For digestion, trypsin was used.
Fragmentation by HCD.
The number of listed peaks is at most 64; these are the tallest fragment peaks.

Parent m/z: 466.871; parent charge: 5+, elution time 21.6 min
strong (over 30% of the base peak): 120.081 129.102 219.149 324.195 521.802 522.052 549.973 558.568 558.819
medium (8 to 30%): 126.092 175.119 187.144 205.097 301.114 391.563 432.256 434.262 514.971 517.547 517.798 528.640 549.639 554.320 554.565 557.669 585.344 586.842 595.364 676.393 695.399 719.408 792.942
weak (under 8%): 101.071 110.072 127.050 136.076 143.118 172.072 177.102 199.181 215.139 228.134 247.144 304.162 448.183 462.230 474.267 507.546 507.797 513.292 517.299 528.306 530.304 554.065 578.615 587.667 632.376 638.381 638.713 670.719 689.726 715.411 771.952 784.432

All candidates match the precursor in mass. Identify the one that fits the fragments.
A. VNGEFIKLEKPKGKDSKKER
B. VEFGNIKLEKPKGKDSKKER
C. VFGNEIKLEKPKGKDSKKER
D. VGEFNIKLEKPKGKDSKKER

Answer: C

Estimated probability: 99%
Fragment ions: imm. F 120.081 | y1 175.119 | a2 219.149 | b2 247.144 | int. GNE 301.114 | b3 304.162 | y5^2 324.195 | y10^3 391.563 | y3 432.256 | y11^3 434.262 | int. FGNE 448.183 | y8^2 474.267 | y13^3 514.971 | y14^3 557.669 | y10^2 586.842 | y15^3 595.364 | y16^3 638.381 | y16^3 M+1 638.713 | b18^3 676.393 | y18^3 695.399 | y12^2 715.411 | b19^3 719.408 | y13^2 771.952